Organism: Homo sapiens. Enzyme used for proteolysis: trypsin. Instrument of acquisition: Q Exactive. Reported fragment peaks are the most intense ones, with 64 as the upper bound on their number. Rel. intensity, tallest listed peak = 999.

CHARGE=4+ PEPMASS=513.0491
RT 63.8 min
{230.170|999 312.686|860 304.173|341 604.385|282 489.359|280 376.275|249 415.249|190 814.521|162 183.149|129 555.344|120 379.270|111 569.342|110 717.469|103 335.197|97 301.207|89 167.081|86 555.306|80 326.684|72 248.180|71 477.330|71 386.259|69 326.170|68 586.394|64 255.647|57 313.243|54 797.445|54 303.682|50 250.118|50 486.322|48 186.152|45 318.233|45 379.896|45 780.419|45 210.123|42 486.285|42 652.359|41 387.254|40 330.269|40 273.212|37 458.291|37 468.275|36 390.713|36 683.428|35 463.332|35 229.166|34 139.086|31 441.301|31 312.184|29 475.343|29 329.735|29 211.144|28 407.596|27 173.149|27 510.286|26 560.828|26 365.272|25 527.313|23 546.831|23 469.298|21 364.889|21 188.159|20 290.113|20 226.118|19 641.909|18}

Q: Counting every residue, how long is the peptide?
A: The peptide has 12 residues.

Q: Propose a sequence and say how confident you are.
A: (+229.16)-ANAS(+79.97)PQK(+229.16)PLDLK(+229.16)
Est. probability: 99%

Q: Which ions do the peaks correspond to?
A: 230.170: tag ion, 273.212: a1, 301.207: b1, 326.170: internal-PLD, 376.275: y1, 387.254: a2, 415.249: b2, 458.291: a3, 468.275: b3-H2O, 486.285: b3, 489.359: y2, 555.306: b4-H3PO4, 569.342: b7-H3PO4++, 586.394: y6++, 604.385: y3, 641.909: y7-NH3++, 652.359: b5-H3PO4, 683.428: internal-K(+229.16)PLD, 717.469: y4, 780.419: b6-H3PO4, 814.521: y5

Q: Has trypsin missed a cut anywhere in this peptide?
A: The peptide contains none.

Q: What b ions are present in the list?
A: b1, b2 and b3.